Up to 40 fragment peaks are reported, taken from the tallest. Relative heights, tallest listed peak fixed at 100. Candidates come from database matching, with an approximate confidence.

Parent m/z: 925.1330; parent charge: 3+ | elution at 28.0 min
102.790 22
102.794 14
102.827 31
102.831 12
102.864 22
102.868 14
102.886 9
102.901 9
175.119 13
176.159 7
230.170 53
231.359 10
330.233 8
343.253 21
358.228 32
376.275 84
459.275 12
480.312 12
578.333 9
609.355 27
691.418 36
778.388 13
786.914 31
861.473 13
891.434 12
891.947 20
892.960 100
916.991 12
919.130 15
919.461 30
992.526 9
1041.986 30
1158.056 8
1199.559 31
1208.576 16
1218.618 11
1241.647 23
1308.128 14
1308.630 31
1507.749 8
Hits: {"(tmt)-QTGGGSSGGGPEPTRPEWDISDK(tmt)": "fairly confident"}
Modified residues: a TMT 6/10/11-plex tag on the N-terminus and a TMT 6/10/11-plex tag on K23 | Chemical formula: C112[13C]8H187N31[15N]2O42 | Error: +1.8 ppm | Cleavages seen: 8 of 22 | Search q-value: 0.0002 | Protein match: Protein HflK (hflK, A0A6P1ZMT4) | Species: Oceanidesulfovibrio marinus | Observed mass: 2772.377 Da
Fragment assignments: 230.170 intact tag | 330.233 a1 | 358.228 b1 | 376.275 y1 | 459.275 b2 | 578.333 y3 | 691.418 y4 | 778.388 b15^2 | 786.914 y11^2 | 891.434 b17^2 | 919.130 parent-H2O^3 | 919.461 parent-NH3^3 | 992.526 y6 | 1041.986 b19^2 | 1158.056 y21^2 | 1199.559 b22^2 | 1208.576 y22^2 | 1218.618 y8

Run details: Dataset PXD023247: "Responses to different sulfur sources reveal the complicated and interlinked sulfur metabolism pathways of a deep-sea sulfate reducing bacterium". Sample species: Oceanidesulfovibrio marinus. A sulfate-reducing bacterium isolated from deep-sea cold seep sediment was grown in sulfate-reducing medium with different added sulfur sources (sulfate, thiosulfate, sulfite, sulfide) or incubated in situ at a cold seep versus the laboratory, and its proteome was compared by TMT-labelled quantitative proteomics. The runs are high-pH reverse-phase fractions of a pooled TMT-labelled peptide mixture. Recorded for this sample: run type: fraction series; strain: CS1; material: cells. The protease here was trypsin. Setup: Q Exactive Plus, HCD.